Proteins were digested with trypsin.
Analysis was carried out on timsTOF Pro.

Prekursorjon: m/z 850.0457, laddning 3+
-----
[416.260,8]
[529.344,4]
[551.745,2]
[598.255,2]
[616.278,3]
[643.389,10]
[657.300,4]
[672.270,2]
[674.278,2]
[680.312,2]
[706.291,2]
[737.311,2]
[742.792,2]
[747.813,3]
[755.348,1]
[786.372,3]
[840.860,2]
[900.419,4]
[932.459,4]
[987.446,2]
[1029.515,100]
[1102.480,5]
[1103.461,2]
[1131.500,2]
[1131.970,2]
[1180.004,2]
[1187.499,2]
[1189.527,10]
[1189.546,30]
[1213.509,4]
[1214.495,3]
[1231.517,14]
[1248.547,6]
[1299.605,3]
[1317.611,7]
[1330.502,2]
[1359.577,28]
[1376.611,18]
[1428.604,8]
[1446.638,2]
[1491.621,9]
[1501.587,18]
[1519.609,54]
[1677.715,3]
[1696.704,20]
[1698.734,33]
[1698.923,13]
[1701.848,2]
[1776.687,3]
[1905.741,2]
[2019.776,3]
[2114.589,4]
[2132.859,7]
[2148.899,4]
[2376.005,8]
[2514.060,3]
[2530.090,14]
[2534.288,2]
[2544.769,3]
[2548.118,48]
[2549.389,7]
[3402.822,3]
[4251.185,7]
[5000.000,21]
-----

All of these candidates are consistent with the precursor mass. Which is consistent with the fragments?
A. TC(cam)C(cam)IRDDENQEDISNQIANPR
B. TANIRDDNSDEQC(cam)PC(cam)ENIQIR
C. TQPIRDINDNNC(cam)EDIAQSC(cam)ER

B (TANIRDDNSDEQC(cam)PC(cam)ENIQIR). How many b and y ions match? 1 for A, 24 for B and 1 for C.

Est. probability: 0.99
Peak annotations:
y(3) 416.26
y(4) 529.34
b(10)++ 551.75
y(5) 643.39
b(7) 786.37
b(8) 900.42
y(7) 932.46
b(9) 987.45
y(8) 1029.52
b(10) 1102.48
y(18)++ 1131.50
y(19)-NH3++ 1180.00
b(20)++ 1187.50
y(9) 1189.55
b(11)-H2O 1213.51
b(11)-NH3 1214.50
b(11) 1231.52
y(10)-H2O 1299.61
y(10) 1317.61
b(12) 1359.58
y(11) 1446.64
a(13) 1491.62
b(13)-H2O 1501.59
b(13) 1519.61
b(15) 1776.69
b(16) 1905.74
b(17) 2019.78
b(18) 2132.86
y(17) 2148.90
y(19) 2376.01
precursor 2548.12